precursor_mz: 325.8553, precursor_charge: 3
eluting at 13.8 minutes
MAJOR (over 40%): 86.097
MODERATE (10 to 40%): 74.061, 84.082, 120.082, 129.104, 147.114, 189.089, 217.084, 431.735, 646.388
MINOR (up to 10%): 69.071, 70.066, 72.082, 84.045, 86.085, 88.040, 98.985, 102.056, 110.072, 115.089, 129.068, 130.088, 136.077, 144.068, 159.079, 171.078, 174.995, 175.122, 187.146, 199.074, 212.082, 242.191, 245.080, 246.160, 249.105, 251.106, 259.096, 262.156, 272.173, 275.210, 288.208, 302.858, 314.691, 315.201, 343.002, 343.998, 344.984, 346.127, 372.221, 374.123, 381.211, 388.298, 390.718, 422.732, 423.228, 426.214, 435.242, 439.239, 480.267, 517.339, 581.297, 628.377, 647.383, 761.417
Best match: LTDEELKK
Assignment confidence: 99%
Also possible: none in contention
Precursor mass error: +16.0 ppm
Cleavages seen: 7 of 7
Residues the ladder does not order: none
Peak annotations: y(1) (147.114); y(1)++ (74.061); y(2) (275.210); y(3) (388.298); y(4) (517.339); y(5) (646.388); y(6) (761.417); y(6)++ (381.211); y(7)++ (431.735); y(1)-H2O (129.104); y(1)-NH3 (130.088); y(5)-H2O (628.377); y(5)-H2O++ (314.691); y(7)-H2O++ (422.732); y(7)-NH3++ (423.228); a(2) (187.146); int(TD-CO) (189.089); int(TD-H2O) (199.074); int(TD) (217.084); int(LK) (242.191); int(DE) (245.080); int(EE) (259.096); int(TDE) (346.127); int(DEE) (374.123); imm(E-H2O) (84.045); imm(K-NH3) (84.082); imm(L/I) (86.097); imm(D) (88.040); imm(E) (102.056)

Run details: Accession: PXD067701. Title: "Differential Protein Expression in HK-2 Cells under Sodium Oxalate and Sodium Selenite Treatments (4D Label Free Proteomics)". Organism: Homo sapiens. Sample conditions: strain: HK-2; material: cells; treatment: sodium oxalate. Cleavage enzyme: trypsin. The instrument was Q Exactive, and the fragmentation method was HCD.